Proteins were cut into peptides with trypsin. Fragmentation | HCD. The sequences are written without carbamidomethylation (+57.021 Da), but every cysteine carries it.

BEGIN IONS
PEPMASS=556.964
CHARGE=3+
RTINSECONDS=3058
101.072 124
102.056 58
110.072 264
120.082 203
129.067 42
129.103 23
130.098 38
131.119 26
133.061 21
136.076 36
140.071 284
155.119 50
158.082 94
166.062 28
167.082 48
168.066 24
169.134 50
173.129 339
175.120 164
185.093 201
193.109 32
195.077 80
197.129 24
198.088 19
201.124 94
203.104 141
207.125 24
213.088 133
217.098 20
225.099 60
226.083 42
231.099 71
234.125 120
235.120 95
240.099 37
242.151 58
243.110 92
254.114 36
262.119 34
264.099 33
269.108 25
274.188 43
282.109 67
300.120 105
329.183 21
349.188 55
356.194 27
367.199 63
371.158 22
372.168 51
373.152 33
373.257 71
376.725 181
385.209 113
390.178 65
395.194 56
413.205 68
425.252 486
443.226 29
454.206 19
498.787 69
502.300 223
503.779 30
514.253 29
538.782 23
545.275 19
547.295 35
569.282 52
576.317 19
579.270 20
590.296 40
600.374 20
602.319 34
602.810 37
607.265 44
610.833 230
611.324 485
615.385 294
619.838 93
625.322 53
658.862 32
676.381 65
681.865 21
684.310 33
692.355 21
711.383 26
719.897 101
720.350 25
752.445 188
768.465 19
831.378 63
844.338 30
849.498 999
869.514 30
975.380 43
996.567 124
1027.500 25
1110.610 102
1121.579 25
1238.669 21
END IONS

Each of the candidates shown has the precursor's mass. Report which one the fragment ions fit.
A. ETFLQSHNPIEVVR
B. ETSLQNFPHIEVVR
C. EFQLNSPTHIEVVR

Chosen: B (ETSLQNFPHIEVVR). Matching the b and y ions to the spectrum gives 7 for A, 17 for B and 8 for C.

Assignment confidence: almost certain, 99%
Annotated peaks: 101.072 = imm. Q | 102.056 = a1 | 110.072 = imm. H | 120.082 = imm. F | 173.129 = int SL-CO | 175.120 = y1 | 201.124 = int SL | 203.104 = a2 | 207.125 = int PH-CO | 213.088 = b2-H2O | 231.099 = b2 | 234.125 = int NF-CO | 235.120 = int PH | 242.151 = int LQ | 243.110 = int QN | 262.119 = int NF | 274.188 = y2 | 300.120 = b3-H2O | 329.183 = int SLQ | 356.194 = int LQN | 373.257 = y3 | 376.725 = y6++ | 390.178 = int QNF | 413.205 = b4-H2O | 425.252 = y7++ | 443.226 = int SLQN | 498.787 = y8++ | 502.300 = y4 | 547.295 = y9-NH3++ | 576.317 = int PHIEV | 610.833 = y10-H2O++ | 611.324 = y10-NH3++ | 615.385 = y5 | 619.838 = y10++ | 676.381 = y11++ | 711.383 = y12-NH3++ | 719.897 = y12++ | 752.445 = y6 | 849.498 = y7 | 996.567 = y8 | 1110.610 = y9 | 1238.669 = y10